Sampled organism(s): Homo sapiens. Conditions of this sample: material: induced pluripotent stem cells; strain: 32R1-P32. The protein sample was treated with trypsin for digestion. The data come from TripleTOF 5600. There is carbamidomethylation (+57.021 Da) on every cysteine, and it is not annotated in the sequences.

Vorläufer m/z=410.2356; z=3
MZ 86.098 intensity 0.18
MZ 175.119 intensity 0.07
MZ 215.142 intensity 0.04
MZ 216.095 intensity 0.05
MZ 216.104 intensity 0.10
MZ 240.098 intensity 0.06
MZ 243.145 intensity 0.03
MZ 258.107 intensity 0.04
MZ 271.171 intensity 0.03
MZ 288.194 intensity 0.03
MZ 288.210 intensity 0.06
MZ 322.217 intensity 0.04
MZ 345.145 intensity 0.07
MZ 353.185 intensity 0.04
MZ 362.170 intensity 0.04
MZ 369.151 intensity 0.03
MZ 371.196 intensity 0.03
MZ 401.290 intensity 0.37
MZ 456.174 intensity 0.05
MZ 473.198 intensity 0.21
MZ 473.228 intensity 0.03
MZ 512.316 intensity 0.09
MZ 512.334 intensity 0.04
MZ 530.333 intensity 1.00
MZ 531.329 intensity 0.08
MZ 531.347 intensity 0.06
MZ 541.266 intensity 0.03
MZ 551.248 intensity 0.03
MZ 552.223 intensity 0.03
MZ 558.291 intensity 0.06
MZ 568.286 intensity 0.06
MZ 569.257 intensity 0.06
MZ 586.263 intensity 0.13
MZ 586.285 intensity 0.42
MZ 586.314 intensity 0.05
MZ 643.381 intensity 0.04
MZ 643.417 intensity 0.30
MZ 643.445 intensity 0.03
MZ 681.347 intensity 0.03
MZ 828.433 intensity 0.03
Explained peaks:
| m/z | ion |
|---|---|
| 175.119 | y1 +R |
| 401.290 | y3 +IL |
| 530.333 | y4 +E |
| 643.417 | y5 +L |
| 322.217 | y5++ |
| 216.095 | b2 +SQ |
| 345.145 | b3 +E |
| 473.198 | b4 +Q |
| 586.285 | b5 +I |
| 512.316 | y4-H2O |
| 456.174 | b4-NH3 |
| 569.257 | b5-NH3 |
| 681.347 | b6-H2O |
| 558.291 | a5 |
| 353.185 | int. EQI-H2O |
| 371.196 | int. EQI |
| 86.098 | imm L/I |
Sequence: SQEQILEILR
Confidence: very high, 99%
Molecular formula: C53H93N15O18 | Calculated monoisotopic mass: 1227.6823 Da | Mass error: +2.2 ppm | Intensity explained: 74% | Backbone bonds with an ion: 7 of 9 | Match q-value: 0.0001 | Precursor neutral mass: 1227.685 Da | Order not shown by the fragments: S1-Q2